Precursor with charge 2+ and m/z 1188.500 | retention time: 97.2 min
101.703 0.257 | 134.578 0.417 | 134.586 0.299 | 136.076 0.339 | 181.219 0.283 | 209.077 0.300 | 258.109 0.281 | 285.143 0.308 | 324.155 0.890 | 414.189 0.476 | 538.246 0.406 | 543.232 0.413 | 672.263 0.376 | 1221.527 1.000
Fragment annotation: imm. Y (136.076), internal EQ (258.109), b2 (285.143), internal PEP (324.155), b3 (414.189), b4 (543.232), b5 (672.263), y10 (1221.527)
ID: [Acetyl]-IEEEEQEPEPPEPFEYIDD (about even, 40%); or something unlisted (about even, 60%)

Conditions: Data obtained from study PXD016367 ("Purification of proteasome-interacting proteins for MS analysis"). Sample organism: Homo sapiens. The study screens for proteins that interact with the proteasome in human HCT116 cells. Cells with an endogenous PSMD6-EGFP-3xFLAG knock-in and untagged wild-type cells were formaldehyde cross-linked, and proteasome complexes were affinity-purified with anti-FLAG beads for LC-MS/MS, with wild type as the background control. Sample details: strain: HCT116; material: cells; genotype: PSMD6-EGFP-3xFLAG knock-in (homozygous); treatment: formaldehyde cross-linking 0.2%; extract: anti-FLAG pull-down, FLAG peptide elution. Proteins were proteolysed with trypsin. Instrument: Q Exactive (fragmentation by HCD).